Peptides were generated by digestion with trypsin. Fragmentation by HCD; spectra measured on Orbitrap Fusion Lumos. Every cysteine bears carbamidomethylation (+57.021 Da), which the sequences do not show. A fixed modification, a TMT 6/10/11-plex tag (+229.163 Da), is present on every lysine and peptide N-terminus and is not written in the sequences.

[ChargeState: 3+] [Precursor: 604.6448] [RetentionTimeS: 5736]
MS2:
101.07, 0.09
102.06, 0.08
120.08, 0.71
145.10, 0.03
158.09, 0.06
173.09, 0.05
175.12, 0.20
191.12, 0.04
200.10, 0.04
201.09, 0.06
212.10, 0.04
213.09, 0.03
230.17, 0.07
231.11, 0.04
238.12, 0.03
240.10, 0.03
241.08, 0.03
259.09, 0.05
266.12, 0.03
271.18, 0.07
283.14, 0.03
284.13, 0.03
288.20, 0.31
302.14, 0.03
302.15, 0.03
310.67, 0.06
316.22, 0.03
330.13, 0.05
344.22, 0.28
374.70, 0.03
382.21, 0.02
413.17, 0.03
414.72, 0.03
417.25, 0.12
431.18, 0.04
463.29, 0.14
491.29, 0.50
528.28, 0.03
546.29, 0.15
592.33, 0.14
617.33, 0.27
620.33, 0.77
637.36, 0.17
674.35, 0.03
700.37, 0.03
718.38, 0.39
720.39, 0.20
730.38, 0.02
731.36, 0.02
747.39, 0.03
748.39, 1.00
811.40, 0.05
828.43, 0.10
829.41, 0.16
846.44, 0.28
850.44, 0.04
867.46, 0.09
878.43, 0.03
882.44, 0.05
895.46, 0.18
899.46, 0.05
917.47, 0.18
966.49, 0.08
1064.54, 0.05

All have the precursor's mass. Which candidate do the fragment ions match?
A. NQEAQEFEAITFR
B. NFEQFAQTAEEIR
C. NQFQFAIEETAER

Option B: NFEQFAQTAEEIR. Series b and y, matched ions: 2 for A, 15 for B and 3 for C.

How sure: 99%
Peak labels:
* 748.39 = b4
* 620.33 = b3
* 120.08 = immonium F
* 491.29 = b2
* 718.38 = y6
* 288.20 = y2
* 846.44 = y7
* 344.22 = b1
* 617.33 = y5
* 720.39 = a4
* 175.12 = y1
* 895.46 = b5
* 917.47 = y8
* 829.41 = y7-NH3
* 546.29 = y4
* 463.29 = a2
* 592.33 = a3
* 417.25 = y3
* 828.43 = y7-H2O
* 101.07 = immonium Q
* 867.46 = a5
* 966.49 = b6
* 102.06 = immonium E
* 230.17 = whole tag
* 271.18 = y2-NH3
* 201.09 = internal-AE
* 158.09 = y1-NH3
* 1064.54 = y9
* 330.13 = internal-AEE
* 259.09 = internal-EE
* 899.46 = y8-H2O
* 173.09 = internal-TA
* 200.10 = internal-AQ
* 431.18 = internal-TAEE
* 878.43 = b5-NH3
* 316.22 = a1
* 414.72 = y7-H2O^2
* 528.28 = y4-H2O
* 145.10 = internal-TA-CO
* 241.08 = internal-EE-H2O
* 302.14 = internal-TAE
* 284.13 = internal-TAE-H2O
* 700.37 = y6-H2O
* 730.38 = b4-H2O
* 731.36 = b4-NH3